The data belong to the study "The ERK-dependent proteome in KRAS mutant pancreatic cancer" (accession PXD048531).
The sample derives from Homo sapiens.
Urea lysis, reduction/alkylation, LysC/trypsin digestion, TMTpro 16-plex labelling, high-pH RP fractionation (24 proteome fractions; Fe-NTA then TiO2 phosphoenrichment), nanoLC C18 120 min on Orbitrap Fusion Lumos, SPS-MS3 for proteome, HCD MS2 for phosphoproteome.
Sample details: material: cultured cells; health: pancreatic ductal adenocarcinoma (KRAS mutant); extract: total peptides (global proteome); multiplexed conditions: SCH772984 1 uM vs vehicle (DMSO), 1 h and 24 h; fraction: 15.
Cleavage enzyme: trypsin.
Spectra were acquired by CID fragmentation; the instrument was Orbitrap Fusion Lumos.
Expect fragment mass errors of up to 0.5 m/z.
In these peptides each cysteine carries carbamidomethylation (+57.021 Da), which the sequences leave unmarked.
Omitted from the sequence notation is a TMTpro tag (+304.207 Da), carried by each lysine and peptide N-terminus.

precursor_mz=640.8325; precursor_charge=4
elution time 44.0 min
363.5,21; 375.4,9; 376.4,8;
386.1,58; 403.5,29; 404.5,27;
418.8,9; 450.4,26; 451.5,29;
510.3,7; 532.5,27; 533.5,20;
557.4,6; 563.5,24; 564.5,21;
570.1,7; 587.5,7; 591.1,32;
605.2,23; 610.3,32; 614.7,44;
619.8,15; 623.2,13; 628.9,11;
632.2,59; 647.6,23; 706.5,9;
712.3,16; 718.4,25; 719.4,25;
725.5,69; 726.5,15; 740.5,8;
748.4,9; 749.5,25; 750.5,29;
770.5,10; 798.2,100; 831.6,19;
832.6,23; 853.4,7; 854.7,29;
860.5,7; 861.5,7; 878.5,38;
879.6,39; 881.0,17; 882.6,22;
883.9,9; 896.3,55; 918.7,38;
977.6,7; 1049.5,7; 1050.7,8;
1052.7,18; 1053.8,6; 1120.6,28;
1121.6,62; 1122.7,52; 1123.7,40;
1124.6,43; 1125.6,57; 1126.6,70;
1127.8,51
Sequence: PRPDPSPEIEGDLQPATHGSR
Match confidence: very strong
Formula: C103[13C]7H175N31[15N]2O37
Theoretical neutral mass: 2559.3002 Da
Mass error: +0.3 ppm
Matched intensity: 32%
Bonds covered: 10 of 20
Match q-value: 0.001
Protein match: NADH dehydrogenase [ubiquinone] 1 alpha subcomplex subunit 8 (NDUFA8, P51970)
Taxon: Homo sapiens
Ions assigned: 386.1 is b4^2 | 557.4 is y5 | 570.1 is y11^2 | 591.1 is b8^2 | 647.6 is b9^2 | 712.3 is b10^2 | 725.5 is y7 | 726.5 is y7 isotope | 740.5 is b11^2 | 748.4 is b18^3 | 770.5 is b4 | 798.2 is b12^2 | 853.4 is y8 | 854.7 is b13^2 | 896.3 is y17^2 | 918.7 is b14^2 | 1121.6 is b18^2